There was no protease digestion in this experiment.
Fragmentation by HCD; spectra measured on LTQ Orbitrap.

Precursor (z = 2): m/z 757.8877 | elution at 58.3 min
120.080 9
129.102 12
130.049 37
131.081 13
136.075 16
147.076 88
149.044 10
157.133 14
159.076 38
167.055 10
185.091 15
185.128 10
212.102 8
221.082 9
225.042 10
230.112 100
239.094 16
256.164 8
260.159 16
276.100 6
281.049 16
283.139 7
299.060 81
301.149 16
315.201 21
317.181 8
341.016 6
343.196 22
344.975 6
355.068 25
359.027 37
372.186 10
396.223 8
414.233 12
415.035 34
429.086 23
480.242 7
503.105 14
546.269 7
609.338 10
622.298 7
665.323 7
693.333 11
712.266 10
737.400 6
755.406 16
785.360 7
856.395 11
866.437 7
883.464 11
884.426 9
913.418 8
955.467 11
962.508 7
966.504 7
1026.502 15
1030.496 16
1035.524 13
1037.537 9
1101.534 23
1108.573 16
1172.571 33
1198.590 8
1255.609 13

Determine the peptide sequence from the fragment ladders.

The 2+ precursor at m/z 757.8877 corresponds to a neutral mass of 1513.761 Da.

Reading from the C-terminal end, the y series starts at water plus a proton (19.018):
y1 147.076: +128.058 = Q
y2 260.159: +113.083 = L/I
y3 317.181: +57.022 = G
y4 480.242: +163.061 = Y
y6 755.406: +275.164 = a gap that could be F + K
y7 883.464: +128.058 = Q
y8 1030.496: +147.032 = M(+15.99)
y9 1101.534: +71.038 = A
y10 1172.571: +71.037 = A
Final y -> MH+: 342.20 = a gap that could be R + W

Series: b; read from: N-terminus; start: a proton (1.007):
b2 159.076: +158.069 = a gap that could be A + S, or G + T
b3 230.112: +71.036 = A
b4 343.196: +113.084 = L/I
b5 414.233: +71.037 = A
b 1035.524: +621.291 = residues not identified by this step
b 1198.590: +163.066 = Y
b 1255.609: +57.019 = G
Step from the final b ion to the whole peptide (MH+ - H2O): 241.15 = a gap that could be L/I + Q

Result: [158.069]ALAAM[Oxidation]Q[275.164]YGLQ, incomplete where a mass is shown. L stands for leucine or isoleucine, which have the same mass.

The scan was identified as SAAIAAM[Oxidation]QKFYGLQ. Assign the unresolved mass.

SA accounts for the 158.069 gap (calc. 158.069).
KF accounts for the 275.164 gap (calc. 275.163).
Its calculated mass is 1513.760 Da, and the precursor gives 1513.761.

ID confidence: 99%
Assignments: 230.112 (b3+), 147.076 (y1+), 159.076 (b2+), 130.049 (y1-NH3+), 1172.571 (y10+), 1101.534 (y9+), 343.196 (b4+), 315.201 (a4+), 1030.496 (y8+), 755.406 (y6+), 260.159 (y2+), 136.075 (immonium Y), 1108.573 (y10-CH4SO+), 157.133 (int(AI-CO)), 1035.524 (b10+), 1255.609 (b12+), 131.081 (a2+), 414.233 (b5+), 883.464 (y7+), 185.128 (int(AI)), 1037.537 (y9-CH4SO+), 120.080 (immonium F), 256.164 (int(AAI)), 317.181 (y3+), 396.223 (b5-H2O+), 1198.590 (b11+), 212.102 (b3-H2O+), 966.504 (y8-CH4SO+), 480.242 (y4+), 866.437 (y7-NH3+), 276.100 (int(M[Oxidation]Q))